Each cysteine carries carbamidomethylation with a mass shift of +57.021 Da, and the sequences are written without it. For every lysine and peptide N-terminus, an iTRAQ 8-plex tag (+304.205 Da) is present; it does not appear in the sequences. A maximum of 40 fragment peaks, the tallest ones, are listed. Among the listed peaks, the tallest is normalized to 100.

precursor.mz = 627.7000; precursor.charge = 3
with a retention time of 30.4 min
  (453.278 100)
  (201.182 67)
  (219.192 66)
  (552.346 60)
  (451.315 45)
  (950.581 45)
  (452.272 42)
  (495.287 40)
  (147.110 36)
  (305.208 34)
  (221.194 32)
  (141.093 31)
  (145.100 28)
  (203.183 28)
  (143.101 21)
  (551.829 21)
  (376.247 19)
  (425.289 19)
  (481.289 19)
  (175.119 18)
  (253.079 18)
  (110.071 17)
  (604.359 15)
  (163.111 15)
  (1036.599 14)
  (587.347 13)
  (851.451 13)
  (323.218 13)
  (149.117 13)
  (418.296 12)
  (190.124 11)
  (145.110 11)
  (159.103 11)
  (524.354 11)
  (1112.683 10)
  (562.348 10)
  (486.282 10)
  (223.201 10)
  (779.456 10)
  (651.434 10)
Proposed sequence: RALESQLAEQK - 99%
Mods: only the fixed ones
Elemental formula: C67[13C]14H141N23[15N]2O25
Calculated monoisotopic mass: 1880.0941 Da
Backbone bonds with an ion: 5 of 10
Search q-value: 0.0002
Residues the ladder does not order: R1-L3, E4-Q6, E9-Q10
Assigned peaks: 323.218 b3++, 451.315 y1, 486.282 b6-H2O++, 495.287 b6++, 551.829 b7++, 562.348 y2-NH3, 587.347 b8++, 779.456 y4

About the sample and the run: Biological source: Penaeus vannamei. Conditions of this sample: material: hepatopancreas; treatment: white spot syndrome virus infection; time: 12 h post infection. The proteins had been digested by trypsin. The instrument in this experiment was Q Exactive HF.